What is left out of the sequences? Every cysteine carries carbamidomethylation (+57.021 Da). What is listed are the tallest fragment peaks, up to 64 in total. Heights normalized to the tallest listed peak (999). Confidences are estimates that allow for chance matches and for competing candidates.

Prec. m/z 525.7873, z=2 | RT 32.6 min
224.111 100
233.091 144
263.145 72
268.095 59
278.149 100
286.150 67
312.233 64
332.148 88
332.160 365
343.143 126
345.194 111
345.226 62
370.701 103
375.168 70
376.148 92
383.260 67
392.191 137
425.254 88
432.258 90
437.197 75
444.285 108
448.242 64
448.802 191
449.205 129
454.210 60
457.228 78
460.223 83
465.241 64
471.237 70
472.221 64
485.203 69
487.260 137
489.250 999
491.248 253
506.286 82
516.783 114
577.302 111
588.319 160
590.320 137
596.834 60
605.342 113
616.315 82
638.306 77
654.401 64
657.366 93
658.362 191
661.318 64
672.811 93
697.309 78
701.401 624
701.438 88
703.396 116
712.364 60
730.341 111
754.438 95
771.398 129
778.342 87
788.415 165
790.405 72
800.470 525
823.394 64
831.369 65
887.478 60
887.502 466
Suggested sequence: YSVLVPNMK - near certain
Calculated mass: 1049.5580 Da
Error: +2.0 ppm
Intensity explained: 46%
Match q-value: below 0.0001
Protein match: 3-hydroxy 3-methylglutarate-CoA lyase (mvaB, Q57FZ5)
Position in protein: 75-83
Order taken from the database: M8-K9
Interpreted peaks:
- b2-H2O, 233.091
- y2, 278.149
- y5-NH3++, 286.150
- b3-H2O, 332.160
- int. PNM, 343.143
- y3-NH3, 375.168
- y3, 392.191
- y4-H2O, 471.237
- y4-NH3, 472.221
- y4, 489.250
- precursor-H2O++, 516.783
- y5, 588.319
- y6, 701.401
- y7, 800.470
- y8, 887.502

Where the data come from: The sample under study is from Brucella abortus. Conditions of this sample: material: cell lysate; extract: Strep-tag affinity pull-down of MpcA (MagStrep XT beads). The sample was digested using trypsin. MS/MS acquired on timsTOF Pro.